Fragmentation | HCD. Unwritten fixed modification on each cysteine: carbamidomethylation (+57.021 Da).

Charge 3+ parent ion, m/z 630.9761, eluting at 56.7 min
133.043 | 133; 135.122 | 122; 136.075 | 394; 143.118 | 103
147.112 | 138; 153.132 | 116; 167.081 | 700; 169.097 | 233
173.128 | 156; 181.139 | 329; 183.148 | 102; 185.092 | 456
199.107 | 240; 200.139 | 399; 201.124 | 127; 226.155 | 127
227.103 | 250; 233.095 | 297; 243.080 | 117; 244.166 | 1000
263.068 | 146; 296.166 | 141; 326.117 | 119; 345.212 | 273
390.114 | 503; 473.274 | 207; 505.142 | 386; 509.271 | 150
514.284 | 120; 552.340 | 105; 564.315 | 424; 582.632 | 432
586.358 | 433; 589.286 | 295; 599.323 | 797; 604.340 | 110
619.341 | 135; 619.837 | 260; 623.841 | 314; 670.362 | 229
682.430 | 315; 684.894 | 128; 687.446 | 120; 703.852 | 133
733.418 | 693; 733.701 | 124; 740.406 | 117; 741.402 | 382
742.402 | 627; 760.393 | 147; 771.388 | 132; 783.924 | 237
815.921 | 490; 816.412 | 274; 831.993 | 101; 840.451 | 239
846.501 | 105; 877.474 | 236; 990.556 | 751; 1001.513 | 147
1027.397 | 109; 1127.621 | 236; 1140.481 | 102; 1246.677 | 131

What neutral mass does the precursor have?
(m/z − 1.00728) × 3 = 1889.906 Da.

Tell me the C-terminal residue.
Lysine [K].

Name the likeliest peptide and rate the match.
1. EMM[Oxidation]DLQHGSLFLQTPK: 0.99

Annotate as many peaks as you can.
y1	147.112
y2	244.166
y3	345.212
y4	473.274
y5	586.358
y6	733.418
y7	846.501
y9	990.556
y10	1127.621
y10++	564.315
y12++	684.894
y13++	742.402
y14++	815.921
y2-H2O	226.155
y11-H2O++	619.341
y11-NH3++	619.837
b2-H2O	243.080
b3-H2O	390.114
b4-H2O	505.142
b9-H2O	1027.397
b10-H2O	1140.481
a2	233.095
internal-SL-CO	173.128
internal-TP	199.107
internal-SL	201.124
internal-M[Oxidation]D	263.068

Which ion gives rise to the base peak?
m/z 244.166 is labelled y2, which refers to the last 2 residues (PK), charge 1+.

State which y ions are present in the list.
y1, y2, y3, y4, y5, y6, y7, y9, y10, y12, y13 and y14.

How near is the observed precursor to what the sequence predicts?
The deviation from the calculated m/z of 630.9745 is +2.6 ppm.

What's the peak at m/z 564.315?
m/z 564.315 corresponds to y10++, i.e. the last 10 residues (HGSLFLQTPK), charge 2+.